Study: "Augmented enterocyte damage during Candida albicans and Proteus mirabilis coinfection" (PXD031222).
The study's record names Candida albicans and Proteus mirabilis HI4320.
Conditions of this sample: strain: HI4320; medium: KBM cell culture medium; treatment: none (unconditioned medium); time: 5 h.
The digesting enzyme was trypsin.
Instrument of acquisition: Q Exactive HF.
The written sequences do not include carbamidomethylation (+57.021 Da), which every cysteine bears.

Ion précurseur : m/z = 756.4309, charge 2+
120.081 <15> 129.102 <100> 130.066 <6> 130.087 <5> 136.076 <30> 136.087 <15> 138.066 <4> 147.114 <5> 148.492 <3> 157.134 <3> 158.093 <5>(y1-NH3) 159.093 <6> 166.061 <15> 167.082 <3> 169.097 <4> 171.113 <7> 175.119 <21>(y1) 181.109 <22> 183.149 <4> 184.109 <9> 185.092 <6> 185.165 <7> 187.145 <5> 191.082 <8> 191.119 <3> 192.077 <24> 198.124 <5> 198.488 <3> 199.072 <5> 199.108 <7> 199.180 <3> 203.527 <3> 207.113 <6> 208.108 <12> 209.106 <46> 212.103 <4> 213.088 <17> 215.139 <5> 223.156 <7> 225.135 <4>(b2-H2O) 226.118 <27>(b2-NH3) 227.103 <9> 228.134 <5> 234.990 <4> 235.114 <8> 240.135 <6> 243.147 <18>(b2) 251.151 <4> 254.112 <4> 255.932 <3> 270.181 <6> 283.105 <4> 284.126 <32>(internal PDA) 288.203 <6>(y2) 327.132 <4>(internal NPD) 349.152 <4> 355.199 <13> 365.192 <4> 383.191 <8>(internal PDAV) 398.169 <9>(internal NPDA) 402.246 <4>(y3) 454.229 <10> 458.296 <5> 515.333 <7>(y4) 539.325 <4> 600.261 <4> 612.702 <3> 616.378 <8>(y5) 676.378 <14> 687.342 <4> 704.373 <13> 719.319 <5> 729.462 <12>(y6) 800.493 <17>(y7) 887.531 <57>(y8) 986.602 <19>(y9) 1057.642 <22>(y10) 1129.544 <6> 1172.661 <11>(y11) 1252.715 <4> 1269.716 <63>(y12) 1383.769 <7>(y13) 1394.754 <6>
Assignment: KNPDAVSALTLNIR (confidence 99%)
Elemental formula: C65H114N20O21 | Intensity explained: 38% | Backbone bonds with an ion: 13 of 13 | Protein match: Carbon-nitrogen hydrolase (PMI3637, B4EX36) | Neutral mass: 1510.847 Da | Order not shown by the fragments: none